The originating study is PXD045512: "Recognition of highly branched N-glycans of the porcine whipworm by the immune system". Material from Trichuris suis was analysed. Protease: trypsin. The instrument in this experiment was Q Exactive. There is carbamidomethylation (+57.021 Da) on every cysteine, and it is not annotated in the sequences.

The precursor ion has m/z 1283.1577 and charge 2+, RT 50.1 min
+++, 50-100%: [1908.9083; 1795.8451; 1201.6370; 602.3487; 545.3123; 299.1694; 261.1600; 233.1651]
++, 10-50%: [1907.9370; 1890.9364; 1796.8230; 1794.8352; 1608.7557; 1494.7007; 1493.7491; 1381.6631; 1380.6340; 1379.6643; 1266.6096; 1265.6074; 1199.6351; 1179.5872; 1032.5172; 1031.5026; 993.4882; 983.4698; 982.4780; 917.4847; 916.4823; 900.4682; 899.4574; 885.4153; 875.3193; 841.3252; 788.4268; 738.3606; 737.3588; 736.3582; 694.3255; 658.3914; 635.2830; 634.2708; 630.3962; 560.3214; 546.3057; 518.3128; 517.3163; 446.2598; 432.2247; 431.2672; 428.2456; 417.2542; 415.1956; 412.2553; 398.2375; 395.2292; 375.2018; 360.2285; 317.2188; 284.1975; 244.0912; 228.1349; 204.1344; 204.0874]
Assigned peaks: 204.1344 (y2), 317.2188 (y3), 446.2598 (y4), 602.3487 (y6), 788.4268 (y7), 917.4847 (y8), 1032.5172 (y9), 1179.5872 (y10), 1266.6096 (y11), 1380.6340 (y12), 1493.7491 (y13), 1608.7557 (y14), 1794.8352 (y15), 1907.9370 (y16), 261.1600 (b2), 360.2285 (b3), 545.3123 (b5), 658.3914 (b6), 428.2456 (y4-H2O), 899.4574 (y8-H2O), 738.3606 (y13-H2O++), 233.1651 (a2), 517.3163 (a5), 630.3962 (a6), 228.1349 (int. VQ), 284.1975 (int. GII), 299.1694 (int. QGI), 375.2018 (int. FVQ), 398.2375 (int. VQGI), 412.2553 (int. QGII), 415.1956 (int. IWD), 432.2247 (int. FVQG), 1795.8451 (y15 isotope)
Candidates, best first: {"IFVQGIIWDINSFDQ(+0.98)WGVELGK": "leaning, 65%", "IFVQGIIWDIN(+0.98)SFDQWGVELGK": "doubtful, 20%", "other": "doubtful, 15%"}